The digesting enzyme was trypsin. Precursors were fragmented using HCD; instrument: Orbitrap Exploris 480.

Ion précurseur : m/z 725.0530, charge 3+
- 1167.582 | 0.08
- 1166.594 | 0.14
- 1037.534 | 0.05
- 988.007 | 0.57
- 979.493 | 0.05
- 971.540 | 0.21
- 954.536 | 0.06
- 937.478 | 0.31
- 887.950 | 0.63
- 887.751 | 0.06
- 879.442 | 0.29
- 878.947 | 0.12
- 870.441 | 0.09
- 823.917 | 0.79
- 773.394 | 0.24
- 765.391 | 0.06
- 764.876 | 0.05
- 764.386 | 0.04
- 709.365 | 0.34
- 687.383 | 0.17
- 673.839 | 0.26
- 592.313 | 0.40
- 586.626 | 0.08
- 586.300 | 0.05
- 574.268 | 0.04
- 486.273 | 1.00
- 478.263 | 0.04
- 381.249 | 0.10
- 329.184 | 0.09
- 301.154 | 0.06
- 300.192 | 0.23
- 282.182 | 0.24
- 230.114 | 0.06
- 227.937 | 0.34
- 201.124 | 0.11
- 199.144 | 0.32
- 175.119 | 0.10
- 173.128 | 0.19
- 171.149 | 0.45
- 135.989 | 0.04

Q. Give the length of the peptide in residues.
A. 20 residues long.

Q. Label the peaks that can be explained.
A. 175.119 [y1 +R] | 687.383 [y7] | 971.540 [y9 +QR] | 486.273 [y9^2] | 592.313 [y11^2 +PD] | 673.839 [y12^2 +Y] | 709.365 [y13^2 +A] | 773.394 [y14^2 +Q] | 823.917 [y15^2 +T] | 887.950 [y16^2 +Q] | 937.478 [y17^2 +V] | 988.007 [y18^2 +T] | 1037.534 [y19^2 +V] | 199.144 [b2 +VV] | 300.192 [b3 +T] | 1166.594 [y11-17] | 764.386 [y14-18^2] | 764.876 [y14-17^2] | 878.947 [y16-18^2] | 879.442 [y16-17^2] | 979.493 [y18-17^2] | 282.182 [b3-18] | 381.249 [b4-18] | 171.149 [a2] | 173.128 [internal VT-28] | 201.124 [internal VT] | 230.114 [internal QT] | 329.184 [internal TVQ]

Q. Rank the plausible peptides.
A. VVTVQTQAYPDQRPGTSGLR (very high, 99%)

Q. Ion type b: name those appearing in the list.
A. b2 and b3.

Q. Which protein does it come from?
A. Phosphoglucomutase-1 (PGM1, A0A0N8EUL9, Heterocephalus glaber), residues 4 to 23.

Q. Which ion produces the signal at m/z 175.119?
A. m/z 175.119, ion y1, the last residue (R), charge 1+.